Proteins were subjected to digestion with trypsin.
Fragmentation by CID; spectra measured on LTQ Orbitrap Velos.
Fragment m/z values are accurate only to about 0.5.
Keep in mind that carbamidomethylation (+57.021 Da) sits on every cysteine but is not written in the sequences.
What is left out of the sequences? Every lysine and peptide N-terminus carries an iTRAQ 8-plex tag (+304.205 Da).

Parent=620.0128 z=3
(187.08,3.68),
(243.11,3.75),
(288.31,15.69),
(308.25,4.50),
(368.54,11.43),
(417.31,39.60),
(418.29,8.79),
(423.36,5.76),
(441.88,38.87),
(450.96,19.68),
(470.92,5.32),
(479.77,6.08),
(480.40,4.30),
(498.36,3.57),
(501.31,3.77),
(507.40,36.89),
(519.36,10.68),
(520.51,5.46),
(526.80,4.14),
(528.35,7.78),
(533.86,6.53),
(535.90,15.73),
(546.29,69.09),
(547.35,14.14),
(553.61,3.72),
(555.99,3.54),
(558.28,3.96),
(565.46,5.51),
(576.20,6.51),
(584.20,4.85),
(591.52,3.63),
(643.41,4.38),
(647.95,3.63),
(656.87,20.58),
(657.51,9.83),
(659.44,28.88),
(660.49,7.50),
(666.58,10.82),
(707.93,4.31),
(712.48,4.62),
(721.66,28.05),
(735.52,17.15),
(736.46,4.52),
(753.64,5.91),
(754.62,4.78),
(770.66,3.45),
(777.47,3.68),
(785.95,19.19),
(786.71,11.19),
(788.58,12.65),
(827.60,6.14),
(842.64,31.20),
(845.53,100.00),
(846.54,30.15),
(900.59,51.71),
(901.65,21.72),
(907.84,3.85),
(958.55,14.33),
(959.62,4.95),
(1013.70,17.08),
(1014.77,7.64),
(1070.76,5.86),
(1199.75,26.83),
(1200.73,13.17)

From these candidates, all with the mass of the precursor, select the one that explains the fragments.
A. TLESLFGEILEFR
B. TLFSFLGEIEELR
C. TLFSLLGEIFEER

Choice B, TLFSFLGEIEELR. Looking at matched b and y ions, we get 4 for A, 17 for B and 4 for C.

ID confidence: almost certain, 99%
Peak labels: 288.31 is y2, 417.31 is y3, 546.29 is y4, 659.44 is y5, 788.58 is y6, 845.53 is y7, 423.36 is y7²⁺, 958.55 is y8, 479.77 is y8²⁺, 553.61 is y9²⁺, 519.36 is b2, 666.58 is b3, 753.64 is b4, 900.59 is b5, 450.96 is b5²⁺, 1013.70 is b6, 507.40 is b6²⁺, 1070.76 is b7, 535.90 is b7²⁺, 1199.75 is b8, 656.87 is b9²⁺, 721.66 is b10²⁺, 785.95 is b11²⁺, 842.64 is b12²⁺, 528.35 is y4-H2O, 470.92 is y8-H2O²⁺, 735.52 is b4-H2O, 498.36 is b6-H2O²⁺, 591.52 is b8-H2O²⁺, 647.95 is b9-H2O²⁺, 712.48 is b10-H2O²⁺, 418.29 is y3+i, 547.35 is y4+i, 660.49 is y5+i, 736.46 is b4-H2O+i, 846.54 is y7+i, 901.65 is b5+i, 959.62 is y8+i, 1014.77 is b6+i, 1200.73 is b8+i